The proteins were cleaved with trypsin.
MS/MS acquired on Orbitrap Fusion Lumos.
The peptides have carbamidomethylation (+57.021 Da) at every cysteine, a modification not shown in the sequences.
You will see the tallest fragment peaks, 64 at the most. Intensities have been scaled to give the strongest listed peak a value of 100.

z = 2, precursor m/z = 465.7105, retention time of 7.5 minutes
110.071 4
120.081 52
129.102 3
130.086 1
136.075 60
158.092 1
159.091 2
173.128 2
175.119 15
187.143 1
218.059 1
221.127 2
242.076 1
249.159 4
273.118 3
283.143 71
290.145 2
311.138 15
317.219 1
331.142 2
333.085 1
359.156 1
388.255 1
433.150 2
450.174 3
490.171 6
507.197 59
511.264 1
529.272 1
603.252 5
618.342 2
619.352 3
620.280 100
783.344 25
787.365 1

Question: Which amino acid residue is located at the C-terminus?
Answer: Residue: arginine (R).

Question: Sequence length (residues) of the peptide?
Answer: The peptide is 7 residues long.

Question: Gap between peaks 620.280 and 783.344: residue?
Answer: Observed difference: 163.064. Matching residue: tyrosine (Y). Residue mass: 163.063.

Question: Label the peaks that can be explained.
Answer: {"imm F": 120.081, "imm Y": 136.075, "y1-NH3": 158.092, "y1": 175.119, "int GC": 218.059, "y2-NH3": 273.118, "a2": 283.143, "y2": 290.145, "b2": 311.138, "int IGC": 331.142, "int GCD": 333.085, "y3-NH3": 433.150, "y3": 450.174, "y4-NH3": 490.171, "y4": 507.197, "y5-NH3": 603.252, "y5": 620.280, "y6": 783.344}

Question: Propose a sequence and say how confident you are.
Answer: FYIGCDR
Match confidence: 0.99

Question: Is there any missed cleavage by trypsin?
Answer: Missed cleavages: none.

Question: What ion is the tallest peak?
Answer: m/z 620.280 is due to y5, that is, the last 5 residues (IGCDR), charge 1+.

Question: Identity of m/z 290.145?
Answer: m/z 290.145 is y2: the last 2 residues (DR), charge 1+.